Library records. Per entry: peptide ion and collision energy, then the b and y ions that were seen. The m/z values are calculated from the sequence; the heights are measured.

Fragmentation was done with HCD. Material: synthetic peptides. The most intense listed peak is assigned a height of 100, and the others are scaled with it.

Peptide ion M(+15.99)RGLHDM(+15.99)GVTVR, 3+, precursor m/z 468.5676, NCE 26
175.119	23	y1
306.158	38	b5^2
363.671	100	b6^2
375.235	31	y3
397.197	15	y7^2
437.189	31	b7^2
465.727	23	y8^2
474.249	23	b4
515.234	8	b9^2
531.325	77	y5
565.758	8	b10^2
611.308	23	b5
628.830	15	y11^2
678.360	23	y6
793.387	31	y7

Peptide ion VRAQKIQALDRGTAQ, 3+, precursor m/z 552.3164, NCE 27
147.076	67	y1
348.729	67	b6^2
583.367	67	b5
647.311	33	y6
754.936	100	b14^2
760.395	33	y7
831.432	67	y8
959.490	33	y9

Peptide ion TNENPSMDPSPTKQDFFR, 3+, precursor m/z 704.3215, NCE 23
216.098	23	b2
345.140	13	b3
459.183	17	b4
469.256	2	y3
519.772	5	y8^2
611.814	44	y10^2
669.328	9	y11^2
734.848	4	y12^2
778.364	7	y13^2
826.891	100	y14^2
883.912	32	y15^2
889.336	7	b8
948.433	37	y16^2
1005.455	2	y17^2
1222.621	4	y10

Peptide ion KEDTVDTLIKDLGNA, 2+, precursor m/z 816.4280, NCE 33
258.145	31	b2
261.119	14	y3
373.172	47	b3
374.203	12	y4
474.219	22	b4
489.230	14	y5
573.288	37	b5
617.325	96	y6
629.830	65	b11^2
686.372	47	b12^2
688.315	57	b6
730.409	37	y7
771.904	14	b14^2
789.362	27	b7
843.493	16	y8
902.447	86	b8
944.541	27	y9
1015.531	100	b9
1059.568	35	y10
1143.626	16	b10
1374.711	16	y13

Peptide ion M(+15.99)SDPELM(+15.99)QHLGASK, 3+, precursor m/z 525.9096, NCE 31
147.113	11	y1
234.145	8	y2
235.075	25	b2
305.182	2	y3
306.677	1	y6^2
350.102	14	b3
362.203	18	y4
444.224	7	y8^2
475.287	14	y5
500.766	16	y9^2
565.287	12	y10^2
612.346	11	y6
613.814	100	y11^2
671.327	16	y12^2
714.843	5	y13^2
740.405	8	y7
887.440	11	y8
1000.524	9	y9
1129.567	2	y10

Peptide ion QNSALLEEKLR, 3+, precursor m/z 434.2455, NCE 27
175.119	11	y1
208.653	3	y3^2
243.109	4	b2
273.174	11	y4^2
288.203	14	y2
337.695	15	y5^2
394.237	91	y6^2
401.178	2	b4
416.298	22	y3
450.779	100	y7^2
486.298	37	y8^2
514.262	3	b5
529.814	61	y9^2
545.341	48	y4
586.835	12	y10^2
674.383	78	y5
787.467	35	y6
900.551	8	y7
971.588	3	y8

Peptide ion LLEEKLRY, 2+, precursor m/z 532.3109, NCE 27
182.081	30	y1
227.175	39	b2
338.182	8	y2
354.706	3	y5^2
356.218	8	b3
419.227	30	y6^2
441.774	15	b7^2
451.266	31	y3
475.769	63	y7^2
485.261	3	b4
579.361	17	y4
613.356	2	b5
708.404	38	y5
726.440	4	b6
837.446	100	y6
950.531	16	y7

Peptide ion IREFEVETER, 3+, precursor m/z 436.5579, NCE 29
175.119	21	y1
203.108	3	y3^2
270.192	4	b2
304.162	9	y2
317.164	2	y5^2
338.177	7	b5^2
399.235	10	b3
405.209	55	y3
534.252	81	y4
546.303	30	b4
597.791	3	y9^2
633.320	27	y5
675.346	100	b5
774.414	18	b6
903.457	2	b7

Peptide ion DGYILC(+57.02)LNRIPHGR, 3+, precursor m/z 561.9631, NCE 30
173.056	2	b2
175.119	6	y1
233.630	2	y4^2
336.119	24	b3
425.244	4	y7^2
449.203	4	b4
466.252	11	y4
481.786	6	y8^2
553.277	6	b9^2
561.801	52	y9^2
618.343	100	y10^2
674.885	75	y11^2
756.417	11	y12^2
784.928	2	y13^2

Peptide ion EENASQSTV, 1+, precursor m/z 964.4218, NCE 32
219.134	18	y2
259.092	41	b2
306.166	21	y3
373.135	100	b3
434.225	23	y4
444.173	90	b4
521.257	15	y5
531.205	51	b5
659.263	23	b6
746.295	18	b7

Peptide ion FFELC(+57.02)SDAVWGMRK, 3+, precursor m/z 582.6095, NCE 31
147.113	29	y1
295.144	42	b2
303.214	9	y2
339.181	11	y5^2
424.187	19	b3
434.254	7	y3
491.276	50	y4
525.263	13	y9^2
605.279	61	y10^2
661.821	70	y11^2
677.355	79	y5
726.342	100	y12^2
776.424	25	y6
799.876	39	y13^2
847.461	24	y7
962.488	16	y8
1049.520	37	y9
1209.550	16	y10

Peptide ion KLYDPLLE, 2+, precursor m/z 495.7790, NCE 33
148.060	77	y1
242.186	3	b2
261.145	44	y2
309.168	2	b5^2
405.250	9	b3
471.281	3	y4
520.277	53	b4
617.329	21	b5
730.413	100	b6
843.497	20	b7